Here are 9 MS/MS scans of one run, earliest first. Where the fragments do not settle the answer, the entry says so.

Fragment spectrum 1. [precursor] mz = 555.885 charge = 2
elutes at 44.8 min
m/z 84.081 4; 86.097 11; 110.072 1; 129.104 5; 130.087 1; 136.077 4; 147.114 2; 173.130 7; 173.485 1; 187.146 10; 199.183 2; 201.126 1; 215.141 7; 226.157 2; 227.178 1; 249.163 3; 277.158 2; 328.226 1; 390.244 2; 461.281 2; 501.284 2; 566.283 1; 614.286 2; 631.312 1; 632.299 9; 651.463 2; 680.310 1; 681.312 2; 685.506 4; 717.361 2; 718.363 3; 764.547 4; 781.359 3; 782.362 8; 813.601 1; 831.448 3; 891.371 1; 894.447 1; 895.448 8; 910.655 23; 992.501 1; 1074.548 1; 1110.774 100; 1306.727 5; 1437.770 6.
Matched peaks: y1 = 147.114 | y6 = 685.506 | y7 = 813.601 | y8 = 910.655 | b2 = 201.126 | y1-H2O = 129.104 | y1-NH3 = 130.087 | a2 = 173.130 | precursor = 1110.774 | immonium K-NH3 = 84.081 | immonium L/I = 86.097
Suggested sequence: SLPKKLALLK, 90%
Calculated monoisotopic mass: 1109.7536 Da
Explained intensity: 60%
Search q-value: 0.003
Another precursor seems to contribute: TLITDGM[+15.9949]RSV, charge 2, m/z 554.79; its peaks: b2 = 215.141 | b3 = 328.226 | y6 = 680.310 | y7 = 781.359 | y8 = 894.447

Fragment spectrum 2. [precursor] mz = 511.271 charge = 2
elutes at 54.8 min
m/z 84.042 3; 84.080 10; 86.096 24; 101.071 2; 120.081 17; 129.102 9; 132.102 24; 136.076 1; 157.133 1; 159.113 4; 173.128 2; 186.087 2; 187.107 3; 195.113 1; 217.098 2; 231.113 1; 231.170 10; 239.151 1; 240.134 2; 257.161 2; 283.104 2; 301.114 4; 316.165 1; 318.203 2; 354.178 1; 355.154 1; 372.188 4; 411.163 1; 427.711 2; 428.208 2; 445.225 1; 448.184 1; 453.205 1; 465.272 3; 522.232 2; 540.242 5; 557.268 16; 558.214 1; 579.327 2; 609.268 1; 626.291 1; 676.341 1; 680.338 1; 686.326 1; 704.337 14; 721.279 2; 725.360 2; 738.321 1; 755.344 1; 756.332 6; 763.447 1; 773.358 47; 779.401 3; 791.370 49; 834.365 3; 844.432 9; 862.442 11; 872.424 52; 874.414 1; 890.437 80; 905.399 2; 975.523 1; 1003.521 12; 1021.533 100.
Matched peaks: y1 = 132.102 | y2 = 231.170 | y3 = 318.203 | y4 = 465.272 | b2 = 257.161 | b3 = 372.188 | b5 = 557.268 | b6 = 704.337 | b7 = 791.370 | b8 = 890.437 | b2-H2O = 239.151 | b2-NH3 = 240.134 | b3-H2O = 354.178 | b5-NH3 = 540.242 | b6-H2O = 686.326 | b7-H2O = 773.358 | b8-H2O = 872.424 | a6 = 676.341 | a8 = 862.442 | precursor = 1021.533 | int(SV-CO) = 159.113 | int(GQ) = 186.087 | int(SV) = 187.107 | int(QDG) = 301.114 | int(DGQF) = 448.184 | immonium K-NH3 = 84.080 | immonium L/I = 86.096 | immonium Q = 101.071 | immonium F = 120.081
Suggested sequence: KQDGQFSVL, 99%
Calculated monoisotopic mass: 1020.5240 Da
Explained intensity: 85%
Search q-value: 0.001

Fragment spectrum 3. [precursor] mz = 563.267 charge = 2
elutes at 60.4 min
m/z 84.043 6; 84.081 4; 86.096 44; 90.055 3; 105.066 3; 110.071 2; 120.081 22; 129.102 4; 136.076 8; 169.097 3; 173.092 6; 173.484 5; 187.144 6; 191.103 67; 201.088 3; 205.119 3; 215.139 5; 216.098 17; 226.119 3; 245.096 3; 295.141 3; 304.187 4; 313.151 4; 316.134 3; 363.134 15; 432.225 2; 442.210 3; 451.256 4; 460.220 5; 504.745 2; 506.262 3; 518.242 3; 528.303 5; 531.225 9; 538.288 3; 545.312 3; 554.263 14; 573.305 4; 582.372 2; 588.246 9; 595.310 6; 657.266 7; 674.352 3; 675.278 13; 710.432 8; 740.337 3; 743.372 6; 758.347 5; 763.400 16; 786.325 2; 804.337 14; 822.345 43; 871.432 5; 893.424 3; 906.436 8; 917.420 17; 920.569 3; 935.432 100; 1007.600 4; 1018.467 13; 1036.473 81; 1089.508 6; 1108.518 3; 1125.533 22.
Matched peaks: y1 = 90.055 | y2 = 191.103 | y3 = 304.187 | y4 = 451.256 | y5 = 538.288 | y6 = 595.310 | y8 = 763.400 | b2 = 216.098 | b3 = 363.134 | b5 = 531.225 | b6 = 588.246 | b7 = 675.278 | b8 = 822.345 | b9 = 935.432 | b10 = 1036.473 | y2-H2O = 173.092 | b7-H2O = 657.266 | b8-CH4SO = 758.347 | b8-H2O = 804.337 | b9-CH4SO = 871.432 | b9-H2O = 917.420 | b10-H2O = 1018.467 | precursor-H2O++ = 554.263 | precursor = 1125.533 | int(PA) = 169.097 | int(IT-CO) = 187.144 | int(IT) = 215.139 | int(PAG) = 226.119 | int(M[+15.9949]P) = 245.096 | int(PAGS) = 313.151 | int(M[+15.9949]PA) = 316.134 | int(PAGSF) = 460.220 | int(PAGSFI) = 573.305 | immonium Q-NH3 = 84.043 | immonium L/I = 86.096 | immonium F = 120.081
Suggested sequence: SQM[+15.9949]PAGSFITA, 99%
Calculated monoisotopic mass: 1124.5172 Da
Explained intensity: 85%
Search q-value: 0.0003
Another precursor seems to contribute: RILAQQPLSV, charge 2, m/z 562.84; its peaks: y2 = 205.119 | b5 = 582.372 | b6 = 710.432 | b8 = 920.569 | b9 = 1007.600

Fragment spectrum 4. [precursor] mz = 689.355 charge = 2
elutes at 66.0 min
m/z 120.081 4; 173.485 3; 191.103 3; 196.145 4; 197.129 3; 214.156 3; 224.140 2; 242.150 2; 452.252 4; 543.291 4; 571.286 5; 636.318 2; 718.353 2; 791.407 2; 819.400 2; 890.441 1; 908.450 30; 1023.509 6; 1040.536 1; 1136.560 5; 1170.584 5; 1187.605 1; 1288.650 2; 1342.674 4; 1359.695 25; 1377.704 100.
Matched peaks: y2 = 191.103 | y8 = 908.450 | y10 = 1136.560 | b2 = 242.150 | b9 = 1040.536 | b10 = 1187.605 | b11 = 1288.650 | y8-H2O = 890.441 | b2-H2O = 224.140 | b4-H2O = 452.252 | b9-NH3 = 1023.509 | b10-NH3 = 1170.584 | b11-NH3++ = 636.318 | a2 = 214.156 | precursor = 1377.704 | int(PRTSE) = 571.286 | int(PRTSEF) = 718.353 | immonium F = 120.081
Suggested sequence: QLLDPRTSEFTA, 90%
Calculated monoisotopic mass: 1376.6936 Da
Explained intensity: 80%
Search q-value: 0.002

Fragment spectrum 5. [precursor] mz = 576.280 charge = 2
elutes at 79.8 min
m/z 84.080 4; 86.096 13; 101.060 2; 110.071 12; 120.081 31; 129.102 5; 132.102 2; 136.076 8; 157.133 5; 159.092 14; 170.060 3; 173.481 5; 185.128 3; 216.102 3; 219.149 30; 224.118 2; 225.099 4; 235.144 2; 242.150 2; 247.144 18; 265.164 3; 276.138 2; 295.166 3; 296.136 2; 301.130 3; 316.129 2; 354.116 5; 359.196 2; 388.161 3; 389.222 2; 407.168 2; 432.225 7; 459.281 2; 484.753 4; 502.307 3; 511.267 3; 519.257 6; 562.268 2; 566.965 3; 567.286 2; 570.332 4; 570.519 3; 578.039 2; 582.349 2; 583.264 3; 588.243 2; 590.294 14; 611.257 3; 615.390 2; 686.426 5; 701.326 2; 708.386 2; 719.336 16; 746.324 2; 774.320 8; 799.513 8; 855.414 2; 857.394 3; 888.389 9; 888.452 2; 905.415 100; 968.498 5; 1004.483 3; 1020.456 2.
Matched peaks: y1 = 132.102 | y2 = 295.166 | y3 = 432.225 | y4 = 519.257 | y5 = 590.294 | y6 = 719.336 | y7 = 905.415 | y8 = 1004.483 | b2 = 247.144 | b4 = 562.268 | b7 = 857.394 | b8 = 1020.456 | y6-H2O = 701.326 | a2 = 219.149 | int(SH) = 225.099 | int(ASH) = 296.136 | int(HY) = 301.130 | int(WE) = 316.129 | int(SHY) = 388.161 | immonium L/I = 86.096 | immonium H = 110.071 | immonium F = 120.081 | immonium Y = 136.076 | immonium W = 159.092
Suggested sequence: FVWEASHYL, 99%
Calculated monoisotopic mass: 1150.5447 Da
Explained intensity: 69%
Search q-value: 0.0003

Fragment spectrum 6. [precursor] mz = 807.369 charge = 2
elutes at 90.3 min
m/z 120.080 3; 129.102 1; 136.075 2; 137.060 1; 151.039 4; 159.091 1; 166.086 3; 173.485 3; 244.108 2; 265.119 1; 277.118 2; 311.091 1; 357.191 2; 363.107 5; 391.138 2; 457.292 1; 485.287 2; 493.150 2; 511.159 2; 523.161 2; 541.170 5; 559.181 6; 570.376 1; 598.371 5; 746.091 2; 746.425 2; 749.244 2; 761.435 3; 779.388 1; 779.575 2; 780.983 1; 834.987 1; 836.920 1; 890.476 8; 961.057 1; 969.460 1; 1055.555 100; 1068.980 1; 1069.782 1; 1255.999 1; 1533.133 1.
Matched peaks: no ion series assigned
Suggested sequence: unassigned

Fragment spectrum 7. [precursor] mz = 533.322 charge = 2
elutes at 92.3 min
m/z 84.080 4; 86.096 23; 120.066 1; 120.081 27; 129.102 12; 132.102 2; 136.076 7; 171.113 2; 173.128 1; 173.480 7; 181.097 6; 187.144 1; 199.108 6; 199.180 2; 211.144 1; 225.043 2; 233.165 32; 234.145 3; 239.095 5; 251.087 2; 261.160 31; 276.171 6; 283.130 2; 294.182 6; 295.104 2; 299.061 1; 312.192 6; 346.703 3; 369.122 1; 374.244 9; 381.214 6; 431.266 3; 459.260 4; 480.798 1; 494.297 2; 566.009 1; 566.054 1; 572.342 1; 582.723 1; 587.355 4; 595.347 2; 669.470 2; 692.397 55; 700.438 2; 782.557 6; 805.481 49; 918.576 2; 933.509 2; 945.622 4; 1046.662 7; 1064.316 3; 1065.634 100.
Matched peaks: y2 = 234.145 | y3 = 381.214 | y4 = 494.297 | y5 = 595.347 | y6 = 692.397 | y6++ = 346.703 | y7 = 805.481 | b2 = 261.160 | b3 = 374.244 | b5 = 572.342 | b8++ = 480.798 | a2 = 233.165 | precursor = 1065.634 | int(PT-CO) = 171.113 | int(PT-H2O) = 181.097 | int(PT) = 199.108 | int(LP) = 211.144 | int(FK) = 276.171 | int(LPT-H2O) = 294.182 | int(LPT) = 312.192 | int(PTIF) = 459.260 | int(PTIFK) = 587.355 | immonium K-NH3 = 84.080 | immonium L/I = 86.096 | immonium F = 120.081
Suggested sequence: FLLPTIFKS, 99%
Calculated monoisotopic mass: 1064.6270 Da
Explained intensity: 82%
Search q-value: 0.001

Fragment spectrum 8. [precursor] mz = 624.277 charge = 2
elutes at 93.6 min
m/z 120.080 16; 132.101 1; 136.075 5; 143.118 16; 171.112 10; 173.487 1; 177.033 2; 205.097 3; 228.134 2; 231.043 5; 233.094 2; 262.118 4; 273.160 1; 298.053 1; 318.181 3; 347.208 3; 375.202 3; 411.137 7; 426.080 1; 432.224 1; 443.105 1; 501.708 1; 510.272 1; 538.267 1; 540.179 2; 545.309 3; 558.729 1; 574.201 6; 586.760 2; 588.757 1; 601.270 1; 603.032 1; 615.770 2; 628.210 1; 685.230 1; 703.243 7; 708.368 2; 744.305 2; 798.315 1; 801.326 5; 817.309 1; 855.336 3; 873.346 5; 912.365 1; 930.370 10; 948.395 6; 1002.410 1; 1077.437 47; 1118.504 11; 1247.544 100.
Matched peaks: no ion series assigned
Suggested sequence: unassigned

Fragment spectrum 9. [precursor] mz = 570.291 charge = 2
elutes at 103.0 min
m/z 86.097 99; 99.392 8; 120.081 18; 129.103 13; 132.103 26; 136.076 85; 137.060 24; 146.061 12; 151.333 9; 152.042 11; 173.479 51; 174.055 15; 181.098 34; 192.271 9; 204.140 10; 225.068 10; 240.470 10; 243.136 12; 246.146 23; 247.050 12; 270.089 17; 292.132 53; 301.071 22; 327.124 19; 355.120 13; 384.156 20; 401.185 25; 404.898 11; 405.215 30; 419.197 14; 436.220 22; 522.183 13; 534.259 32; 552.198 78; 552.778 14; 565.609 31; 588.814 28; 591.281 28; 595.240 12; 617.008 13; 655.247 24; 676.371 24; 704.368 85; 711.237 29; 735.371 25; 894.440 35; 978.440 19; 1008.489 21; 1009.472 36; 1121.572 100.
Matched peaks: y1 = 132.103 | y2 = 246.146 | y6 = 735.371 | b2 = 292.132 | b3 = 405.215 | b7 = 894.440 | b8 = 1008.489 | immonium L/I = 86.097 | immonium F = 120.081 | immonium Y = 136.076
Suggested sequence: YQLQDVFNL, 50%

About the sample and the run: The sample comes from Homo sapiens. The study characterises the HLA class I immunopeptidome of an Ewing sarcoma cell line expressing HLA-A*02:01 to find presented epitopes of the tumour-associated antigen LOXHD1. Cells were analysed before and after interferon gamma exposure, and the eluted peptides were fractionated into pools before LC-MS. The sample: run type: fraction series; strain: SK-N-MC expressing HLA-A*02:01; material: cells; health: Ewing sarcoma; treatment: untreated; extract: HLA class I peptides (bb7.2 immunoprecipitation); fraction: 10. No digest: the peptides were measured without adding a protease. The instrument used was Orbitrap Fusion.